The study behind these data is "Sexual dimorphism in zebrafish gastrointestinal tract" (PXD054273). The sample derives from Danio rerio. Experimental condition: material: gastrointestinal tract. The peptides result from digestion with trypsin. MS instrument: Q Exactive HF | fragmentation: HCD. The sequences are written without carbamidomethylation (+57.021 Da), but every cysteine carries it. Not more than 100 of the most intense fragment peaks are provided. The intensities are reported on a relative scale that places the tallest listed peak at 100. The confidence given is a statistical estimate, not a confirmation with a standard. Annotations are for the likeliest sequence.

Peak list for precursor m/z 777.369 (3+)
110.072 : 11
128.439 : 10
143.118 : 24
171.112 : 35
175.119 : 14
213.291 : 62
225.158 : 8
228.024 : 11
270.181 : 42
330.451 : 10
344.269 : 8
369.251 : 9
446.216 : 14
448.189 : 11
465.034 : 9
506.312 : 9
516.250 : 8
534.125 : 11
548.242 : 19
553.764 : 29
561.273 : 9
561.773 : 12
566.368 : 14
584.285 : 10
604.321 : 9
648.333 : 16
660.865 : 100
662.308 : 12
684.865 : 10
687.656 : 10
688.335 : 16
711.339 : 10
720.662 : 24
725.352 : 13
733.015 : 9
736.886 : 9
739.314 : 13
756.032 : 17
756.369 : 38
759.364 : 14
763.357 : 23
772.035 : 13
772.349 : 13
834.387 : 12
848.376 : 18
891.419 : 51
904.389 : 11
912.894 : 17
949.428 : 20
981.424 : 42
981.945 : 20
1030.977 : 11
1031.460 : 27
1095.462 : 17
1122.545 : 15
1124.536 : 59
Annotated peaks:
H immonium	110.072
a_2	143.118
b_2	171.112
y_1	175.119
b_3	270.181
b_4	369.251
y_8^2	446.216
b_5	506.312
y_10^2	548.242
b_10^2	561.773
y_5	648.333
y_12^2	662.308
b_13-H2O^2	711.339
parent-CH4SO^3	756.032
parent-CH4SO^3 isotope	756.369
y_6	763.357
y_7	834.387
y_15^2	848.376
y_8	891.419
y_16-NH3^2	904.389
y_16^2	912.894
y_17-CH4SO^2	949.428
y_17^2	981.424
y_18^2	1030.977
y_10	1095.462
b_10	1122.545
Interpretation: AVVVHEKEDDLGM[+15.9949]GADEESKR
Match probability: 0.99
Modified residues: oxidation on M13
Intensity explained: 48%
Cleavages seen: 13 of 20
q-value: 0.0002
Source protein: Extracellular superoxide dismutase [Cu-Zn] (sod3a, A5PLA4)
Species: Danio rerio
Precursor neutral mass: 2329.085 Da